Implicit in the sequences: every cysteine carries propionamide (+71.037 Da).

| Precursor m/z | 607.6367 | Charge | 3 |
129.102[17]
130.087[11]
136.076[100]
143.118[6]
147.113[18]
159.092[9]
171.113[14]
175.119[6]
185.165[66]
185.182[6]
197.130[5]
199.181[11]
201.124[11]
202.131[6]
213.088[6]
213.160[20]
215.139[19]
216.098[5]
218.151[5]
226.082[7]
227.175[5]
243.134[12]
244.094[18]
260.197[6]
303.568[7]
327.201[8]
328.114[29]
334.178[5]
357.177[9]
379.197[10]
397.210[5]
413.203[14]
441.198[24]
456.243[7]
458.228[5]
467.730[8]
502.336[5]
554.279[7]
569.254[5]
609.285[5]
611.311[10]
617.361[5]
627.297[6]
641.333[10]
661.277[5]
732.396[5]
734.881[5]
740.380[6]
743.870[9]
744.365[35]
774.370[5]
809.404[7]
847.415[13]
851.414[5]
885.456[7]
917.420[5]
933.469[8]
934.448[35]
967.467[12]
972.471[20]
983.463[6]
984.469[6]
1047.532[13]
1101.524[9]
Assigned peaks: 136.076 (Imm-Y), 934.448 (y8), 744.365 (y13++), 328.114 (internal-PDD), 441.198 (internal-PDDI), 147.113 (y1), 129.102 (y1-H2O), 171.113 (b2), 1047.532 (y9), 847.415 (y7), 130.087 (y1-NH3), 467.730 (y8++), 554.279 (internal-PDDII), 143.118 (a2), 732.396 (y6), 334.178 (b3), 774.370 (b7), 617.361 (y5), 502.336 (y4), 661.277 (b6), 917.420 (y8-NH3)
Candidate peptides:
1) IGYPDDIISN[+0.9840]DDKLNK: 98%
Modified residues: deamidation on N10; Monoisotopic mass: 1819.8840 Da; Error: +2.4 ppm; Matched intensity: 46%; Bonds covered: 10 of 15; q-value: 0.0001; Source protein: Neprilysin (MME, E1BPL8); Protein positions: 480-495; Taxon: Bos taurus; Observed mass: 1819.888 Da

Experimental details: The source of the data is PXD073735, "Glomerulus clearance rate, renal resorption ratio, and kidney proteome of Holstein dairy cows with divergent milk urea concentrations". Sample from Bos taurus. The sample: strain: German Holstein; material: kidney cortex and medulla; medium: total mixed ration, 15% crude protein. Cleavage enzyme: trypsin. The data come from Q Exactive HF.